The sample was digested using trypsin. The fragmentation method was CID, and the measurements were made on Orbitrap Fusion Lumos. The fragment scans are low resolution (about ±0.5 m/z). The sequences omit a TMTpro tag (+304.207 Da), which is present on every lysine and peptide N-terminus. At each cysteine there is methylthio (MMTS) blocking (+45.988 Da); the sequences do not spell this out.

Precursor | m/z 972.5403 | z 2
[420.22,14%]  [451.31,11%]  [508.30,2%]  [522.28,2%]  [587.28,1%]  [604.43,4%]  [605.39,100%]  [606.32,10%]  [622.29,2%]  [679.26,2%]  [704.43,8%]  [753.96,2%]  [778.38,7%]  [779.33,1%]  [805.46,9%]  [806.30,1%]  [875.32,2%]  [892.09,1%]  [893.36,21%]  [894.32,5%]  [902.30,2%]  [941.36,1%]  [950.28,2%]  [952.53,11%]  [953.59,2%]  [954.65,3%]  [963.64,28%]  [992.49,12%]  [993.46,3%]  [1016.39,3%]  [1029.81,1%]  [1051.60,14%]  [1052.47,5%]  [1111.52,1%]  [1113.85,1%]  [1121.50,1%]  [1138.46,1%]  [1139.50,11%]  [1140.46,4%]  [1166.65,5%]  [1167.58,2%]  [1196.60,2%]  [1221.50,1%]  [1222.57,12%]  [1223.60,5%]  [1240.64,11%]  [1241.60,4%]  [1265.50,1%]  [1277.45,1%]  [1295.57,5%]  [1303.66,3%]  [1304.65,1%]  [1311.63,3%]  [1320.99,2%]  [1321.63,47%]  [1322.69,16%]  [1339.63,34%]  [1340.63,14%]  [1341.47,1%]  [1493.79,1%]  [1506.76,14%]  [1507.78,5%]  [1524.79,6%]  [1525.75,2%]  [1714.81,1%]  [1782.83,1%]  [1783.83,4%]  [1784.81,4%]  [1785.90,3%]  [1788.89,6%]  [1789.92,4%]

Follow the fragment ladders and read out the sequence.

The uncharged mass of the precursor at m/z 972.5403 (2+) is 1943.066 Da.

Beginning at water plus a proton (19.018), read the y ions from the C-terminus:
y1 451.31: +432.29 = K(+304.21)
y2 508.30: +56.99 = G
y3 605.39: +97.09 = P
y4 704.43: +99.04 = V
y5 805.46: +101.03 = T
y6 952.53: +147.07 = F
y7 1051.60: +99.07 = V
y8 1166.65: +115.05 = D
y 1322.69: +156.04 = a gap that could be R, or G + V
y 1524.79: +202.10 = a gap that could be A + M, or D + S, or T + T
Spacing between the final y ion and MH+: 419.28 = D with the terminal +304.21

b ladder from the N-terminus, baseline proton = 1.007:
b1 420.22: +419.21 = D with the terminal +304.21
b 622.29: +202.07 = a gap that could be A + M, or D + S, or T + T
b 679.26: +56.97 = G
b 778.38: +99.12 = V
b 893.36: +114.98 = D
b 992.49: +99.13 = V
b 1139.50: +147.01 = F
b 1240.64: +101.14 = T
b 1339.63: +98.99 = V
From the end of the b ladder to the whole peptide (MH+, less water): 586.43 = a stretch of undetermined residues

Putting the steps together: D<202.07>GVDVFTVPGK. This is not a full sequence.

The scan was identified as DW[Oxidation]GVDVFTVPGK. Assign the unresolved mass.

- W[Oxidation]: calculated 202.074, observed 202.07
The peptide's calculated mass is 1943.065 Da.

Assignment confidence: 85%
What each peak is: 420.22 (b1); 451.31 (y1); 508.30 (y2); 605.39 (y3); 606.32 (y3 13C); 622.29 (b2); 679.26 (b3); 704.43 (y4); 778.38 (b4); 779.33 (b4 13C); 805.46 (y5); 806.30 (y5 13C); 875.32 (b5-H2O); 893.36 (b5); 894.32 (b5 13C); 952.53 (y6); 953.59 (y6 13C); 963.64 (precursor-H2O++); 992.49 (b6); 993.46 (b6 13C); 1051.60 (y7); 1052.47 (y7 13C); 1121.50 (b7-H2O); 1139.50 (b7); 1140.46 (b7 13C); 1166.65 (y8); 1167.58 (y8 13C); 1222.57 (b8-H2O); 1223.60 (b8-H2O 13C); 1240.64 (b8); 1241.60 (b8 13C); 1311.63 (a9); 1321.63 (b9-H2O); 1322.69 (y10); 1339.63 (b9); 1340.63 (b9 13C); 1506.76 (y11-H2O); 1524.79 (y11); 1525.75 (y11 13C)